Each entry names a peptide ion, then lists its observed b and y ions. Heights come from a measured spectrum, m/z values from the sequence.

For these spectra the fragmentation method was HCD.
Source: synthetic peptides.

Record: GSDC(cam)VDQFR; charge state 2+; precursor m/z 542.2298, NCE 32
145.061  0.10 = b2;
175.119  0.13 = y1;
260.088  0.05 = b3;
322.187  0.18 = y2;
412.690  0.10 = y6++;
420.118  0.05 = b4;
450.246  0.33 = y3;
470.203  0.02 = y7++;
519.187  0.02 = b5;
565.273  1.00 = y4;
664.341  0.65 = y5;
824.372  0.33 = y6;
939.399  0.20 = y7

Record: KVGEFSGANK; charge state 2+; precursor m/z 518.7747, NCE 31
147.113  0.21 = y1;
228.171  0.14 = b2;
261.156  0.17 = y2;
332.193  0.03 = y3;
389.214  0.08 = y4;
414.235  0.05 = b4;
476.246  0.12 = y5;
561.303  0.05 = b5;
623.315  0.18 = y6;
705.357  0.06 = b7;
752.357  0.05 = y7;
776.394  0.14 = b8;
809.379  1.00 = y8;
890.437  0.12 = b9;
908.447  0.56 = y9

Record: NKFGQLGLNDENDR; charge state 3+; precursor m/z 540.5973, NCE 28
175.119  0.09 = y1;
290.146  0.03 = y2;
344.692  0.06 = b6++;
373.203  0.07 = b7++;
381.654  0.12 = y6++;
390.214  0.07 = b3;
404.189  0.16 = y3;
429.745  0.03 = b8++;
438.196  0.06 = y7++;
523.249  0.04 = y9++;
533.231  0.30 = y4;
575.294  0.37 = b5;
648.258  0.48 = y5;
688.378  0.19 = b6;
745.399  0.82 = b7;
753.371  0.08 = y13++;
762.301  1.00 = y6;
875.385  0.11 = y7;
932.407  0.16 = y8

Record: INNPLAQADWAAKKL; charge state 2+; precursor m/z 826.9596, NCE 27
132.102  0.02 = y1;
228.134  0.64 = b2;
260.197  0.46 = y2;
342.177  0.51 = b3;
388.292  0.20 = y3;
439.230  0.14 = b4;
459.329  0.17 = y4;
530.366  0.14 = y5;
552.314  0.11 = b5;
607.848  0.04 = y11++;
623.351  0.16 = b6;
656.375  1.00 = y12++;
713.396  0.91 = y13++;
716.445  0.35 = y6;
751.410  0.10 = b7;
761.412  0.17 = b14++;
770.418  0.57 = y14++;
822.447  0.07 = b8;
831.472  0.19 = y7;
902.509  0.30 = y8;
937.474  0.10 = b9;
1030.568  0.39 = y9;
1101.605  0.60 = y10;
1194.590  0.05 = b11;
1214.689  0.18 = y11;
1265.627  0.06 = b12;
1311.742  0.96 = y12;
1393.722  0.06 = b13;
1425.785  0.15 = y13

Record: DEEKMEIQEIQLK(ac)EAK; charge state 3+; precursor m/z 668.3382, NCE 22
147.113  0.08 = y1;
218.150  0.07 = y2;
245.077  0.14 = b2;
315.695  0.02 = y5++;
347.193  0.17 = y3;
374.119  0.02 = b3;
379.724  0.10 = y6++;
381.652  0.02 = b6++;
436.266  0.22 = y7++;
438.194  0.07 = b7++;
500.787  0.03 = y8++;
502.214  0.37 = b4;
517.298  0.32 = y4;
564.817  0.17 = y9++;
566.745  0.70 = b9++;
621.359  0.02 = y10++;
623.287  0.21 = b10++;
630.382  0.44 = y5;
633.255  0.03 = b5;
687.316  0.13 = b11++;
743.858  0.15 = b12++;
758.441  1.00 = y6;
762.297  0.26 = b6;
815.448  0.06 = y13++;
828.911  0.10 = b13++;
871.525  0.35 = y7;
875.382  0.35 = b7;
879.969  0.19 = y14++;
893.432  0.03 = b14++;
928.951  0.04 = b15++;
1000.567  0.40 = y8;
1003.440  0.14 = b8;
1128.626  0.05 = y9;
1132.483  0.52 = b9;
1245.567  0.07 = b10;
1373.625  0.02 = b11

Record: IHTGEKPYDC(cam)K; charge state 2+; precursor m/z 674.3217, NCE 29
251.150  1.00 = b2;
352.198  0.17 = b3;
422.170  0.02 = y3;
538.262  0.05 = b5;
617.780  0.40 = y10++;
666.357  0.05 = b6;
682.286  0.29 = y5;
810.381  0.09 = y6;
926.473  0.06 = b8;
996.445  0.23 = y8;
1097.493  0.78 = y9

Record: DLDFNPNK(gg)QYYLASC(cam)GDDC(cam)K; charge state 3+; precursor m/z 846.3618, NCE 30
147.113  0.05 = y1;
229.118  0.40 = b2;
307.143  0.48 = y2;
344.145  0.74 = b3;
377.628  0.02 = y6++;
421.144  0.04 = y7++;
422.170  0.16 = y3;
491.214  0.10 = b4;
529.749  0.03 = b8++;
537.197  0.05 = y4;
593.778  0.05 = b9++;
594.219  0.36 = y5;
605.257  0.15 = b5;
675.310  0.07 = b10++;
754.249  0.37 = y6;
816.352  0.04 = b7;
841.281  0.87 = y7;
861.367  0.05 = y13++;
912.319  1.00 = y8;
918.388  0.03 = y14++;
966.914  0.41 = y15++;
1023.936  0.05 = y16++;
1025.403  0.53 = y9;
1058.490  0.06 = b8;
1186.549  0.09 = b9;
1188.466  0.32 = y10;
1349.612  0.06 = b10;
1351.529  0.14 = y11;
1479.588  0.06 = y12

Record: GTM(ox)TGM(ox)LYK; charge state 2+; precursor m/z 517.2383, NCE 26
147.113  0.27 = y1;
159.076  0.33 = b2;
306.112  0.13 = b3;
310.176  0.24 = y2;
407.159  0.07 = b4;
423.260  0.10 = y3;
438.204  0.77 = y7++;
488.728  0.23 = y8++;
570.296  0.06 = y4;
611.216  0.02 = b6;
627.317  0.57 = y5;
724.300  0.03 = b7;
728.365  1.00 = y6;
875.400  0.66 = y7;
887.364  0.04 = b8

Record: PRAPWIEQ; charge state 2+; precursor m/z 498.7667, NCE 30
147.076  0.85 = y1;
254.161  0.16 = b2;
276.119  0.21 = y2;
304.669  0.17 = b5++;
325.198  0.09 = b3;
361.211  0.11 = b6++;
389.203  0.04 = y3;
422.251  0.02 = b4;
425.732  0.12 = b7++;
608.330  0.91 = b5;
672.335  0.02 = y5;
721.414  1.00 = b6;
743.372  0.02 = y6;
850.457  0.86 = b7;
899.473  0.01 = y7

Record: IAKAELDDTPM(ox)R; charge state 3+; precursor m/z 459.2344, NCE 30
175.119  0.08 = y1;
185.128  0.13 = b2;
210.107  0.36 = y3++;
257.155  0.04 = b5++;
260.631  0.06 = y4++;
313.223  0.03 = b3;
313.697  0.03 = b6++;
322.154  0.06 = y2;
371.211  0.07 = b7++;
384.261  0.04 = b4;
419.207  1.00 = y3;
428.724  0.07 = b8++;
479.248  0.05 = b9++;
513.303  0.20 = b5;
520.255  0.25 = y4;
596.287  0.12 = y10++;
626.387  0.08 = b6;
631.806  0.28 = y11++;
635.282  0.23 = y5;
741.414  0.08 = b7;
750.309  0.12 = y6;
856.441  0.18 = b8;
863.393  0.05 = y7;
992.435  0.03 = y8;
1063.472  0.09 = y9

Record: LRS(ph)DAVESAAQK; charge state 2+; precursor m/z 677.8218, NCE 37
147.113  1.00 = y1;
270.192  0.31 = b2;
275.171  0.60 = y2;
346.208  0.51 = y3;
417.246  0.27 = y4;
426.187  0.09 = b7++;
504.278  0.28 = y5;
552.218  0.35 = b4;
623.255  0.49 = b5;
633.320  0.17 = y6;
722.323  0.63 = b6;
803.426  0.13 = y8;
851.366  0.30 = b7;
938.398  0.15 = b8;
1009.435  0.29 = b9;
1080.472  0.61 = b10;
1208.531  0.18 = b11